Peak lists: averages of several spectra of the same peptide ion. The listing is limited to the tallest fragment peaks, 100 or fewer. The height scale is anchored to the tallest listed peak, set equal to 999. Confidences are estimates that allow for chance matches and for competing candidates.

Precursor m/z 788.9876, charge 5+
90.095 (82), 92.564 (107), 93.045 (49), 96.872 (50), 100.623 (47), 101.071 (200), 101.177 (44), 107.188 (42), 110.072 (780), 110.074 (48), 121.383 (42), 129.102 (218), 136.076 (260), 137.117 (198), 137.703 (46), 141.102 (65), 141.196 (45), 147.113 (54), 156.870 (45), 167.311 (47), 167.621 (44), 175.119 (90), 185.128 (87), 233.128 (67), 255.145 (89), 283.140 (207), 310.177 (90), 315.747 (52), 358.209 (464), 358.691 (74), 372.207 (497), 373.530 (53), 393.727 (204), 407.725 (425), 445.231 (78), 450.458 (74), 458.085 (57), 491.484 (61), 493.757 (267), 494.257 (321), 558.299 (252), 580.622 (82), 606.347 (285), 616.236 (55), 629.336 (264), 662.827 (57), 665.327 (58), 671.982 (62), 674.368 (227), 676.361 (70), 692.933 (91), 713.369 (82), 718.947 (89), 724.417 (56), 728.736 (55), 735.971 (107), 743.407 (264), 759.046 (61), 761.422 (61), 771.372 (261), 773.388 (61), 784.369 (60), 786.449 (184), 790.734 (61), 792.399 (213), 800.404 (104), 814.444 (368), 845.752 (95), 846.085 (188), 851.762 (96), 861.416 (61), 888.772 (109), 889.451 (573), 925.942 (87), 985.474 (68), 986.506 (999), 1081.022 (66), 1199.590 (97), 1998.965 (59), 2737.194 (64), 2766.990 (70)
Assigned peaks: 175.12 -> y1, 558.30 -> y5, 629.34 -> y6, 792.40 -> y7, 889.45 -> y8, 445.23 -> y8^2, 986.51 -> y9, 493.76 -> y9^2, 606.35 -> b5, 743.41 -> b6, 372.21 -> b6^2, 814.44 -> b7, 407.73 -> b7^2, 800.40 -> b22^3, 846.09 -> b23^3, 888.77 -> b24^3, 255.15 -> y2-NH3, 786.45 -> a7, 101.07 -> immonium Q, 110.07 -> immonium H, 136.08 -> immonium Y, 494.26 -> y9^2 13C
Rank 1: VHRVNHAPAN[+0.9840]AQEHEAARPSPQHQYQPPYASAQPR
Assignment confidence: 90%
Theoretical neutral mass: 3939.9014 Da | Share of listed intensity explained: 57% | Bond coverage: 12 of 34 | Protein match: Cell division protein ZipA (zipA, P77173) | Protein positions: 68-102 | Protein's organism: Escherichia coli | Residues the ladder does not order: V1-N5, P8-Q22, Y25-Q26, S31-P34

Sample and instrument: The sample comes from Escherichia coli. Peptides were fragmented with HCD.